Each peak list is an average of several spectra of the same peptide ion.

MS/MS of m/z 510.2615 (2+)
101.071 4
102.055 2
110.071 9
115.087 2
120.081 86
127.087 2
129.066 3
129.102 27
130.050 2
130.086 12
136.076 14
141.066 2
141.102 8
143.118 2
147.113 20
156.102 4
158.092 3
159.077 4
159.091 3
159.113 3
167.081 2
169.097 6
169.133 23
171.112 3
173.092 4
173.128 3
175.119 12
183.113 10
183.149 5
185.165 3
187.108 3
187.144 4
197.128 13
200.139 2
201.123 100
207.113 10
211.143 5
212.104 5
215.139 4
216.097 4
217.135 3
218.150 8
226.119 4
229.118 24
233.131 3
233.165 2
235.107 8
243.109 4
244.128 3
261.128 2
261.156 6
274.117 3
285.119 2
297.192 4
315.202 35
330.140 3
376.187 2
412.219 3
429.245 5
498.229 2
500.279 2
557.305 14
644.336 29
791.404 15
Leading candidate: DLFSGANPAK (confident, 99%)
Cleavages seen: 8 of 9; Order not fixed by the main ion series: D1-L2
Peak identities: y1 = 147.113, y2 = 218.150, y3 = 315.202, y4 = 429.245, y5 = 500.279, y6 = 557.305, y7 = 644.336, y8 = 791.404, b2 = 229.118, b3 = 376.187, y1-H2O = 129.102, y1-NH3 = 130.086, y2-H2O = 200.139, y3-H2O = 297.192, y4-NH3 = 412.219, a2 = 201.123, int GA-CO = 101.071, int GA = 129.066, int PA-CO = 141.102, int PA = 169.097, int FS-CO = 207.113, int NP = 212.104, int SGA = 216.097, int LF-CO = 233.165, int FS = 235.107, int GAN = 243.109, int LF = 261.156, int SGAN = 330.140, imm. F = 120.081

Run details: The sample analysed here came from Escherichia coli. For these spectra the fragmentation method was HCD.